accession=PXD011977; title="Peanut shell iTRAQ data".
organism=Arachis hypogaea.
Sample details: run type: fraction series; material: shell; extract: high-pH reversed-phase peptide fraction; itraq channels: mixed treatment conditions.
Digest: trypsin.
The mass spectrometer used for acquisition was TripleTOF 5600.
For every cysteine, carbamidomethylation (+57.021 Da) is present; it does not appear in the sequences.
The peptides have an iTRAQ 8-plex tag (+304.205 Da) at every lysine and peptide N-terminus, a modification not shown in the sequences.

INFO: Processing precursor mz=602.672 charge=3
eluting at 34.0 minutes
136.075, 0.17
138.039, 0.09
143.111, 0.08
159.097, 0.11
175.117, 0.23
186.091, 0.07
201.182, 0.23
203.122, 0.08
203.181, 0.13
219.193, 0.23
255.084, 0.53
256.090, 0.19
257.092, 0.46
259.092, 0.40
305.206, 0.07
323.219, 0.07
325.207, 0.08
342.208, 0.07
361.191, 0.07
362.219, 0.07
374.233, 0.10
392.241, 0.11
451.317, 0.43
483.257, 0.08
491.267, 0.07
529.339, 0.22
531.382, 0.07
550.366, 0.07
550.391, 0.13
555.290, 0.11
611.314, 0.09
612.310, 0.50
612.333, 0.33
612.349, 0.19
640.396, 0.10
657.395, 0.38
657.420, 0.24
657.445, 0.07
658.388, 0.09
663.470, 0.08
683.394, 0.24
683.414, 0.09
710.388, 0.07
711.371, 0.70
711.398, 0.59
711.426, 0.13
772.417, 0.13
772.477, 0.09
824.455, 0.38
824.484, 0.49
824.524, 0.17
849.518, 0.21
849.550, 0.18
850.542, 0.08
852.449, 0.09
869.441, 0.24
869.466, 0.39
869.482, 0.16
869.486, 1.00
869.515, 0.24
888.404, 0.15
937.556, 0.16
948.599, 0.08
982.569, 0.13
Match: SYGVLIPDQGIALR [0.99]
Mods: only the fixed ones | Theoretical neutral mass: 1805.0354 Da | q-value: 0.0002 | Observed mass: 1804.994 Da | Order not fixed by the main ion series: G10-L13
Peaks accounted for:
136.075  imm(Y)
175.117  y1
305.206  cleaved tag
342.208  y3-NH3
392.241  b1
483.257  y9-NH3(2+)
529.339  y5
555.290  b2
612.333  b3
640.396  y6-NH3
657.395  y6
658.388  y6+i
683.394  a4
711.398  b4
772.417  y7
824.484  b5
852.449  y8-NH3
869.482  y8
937.556  b6
982.569  y9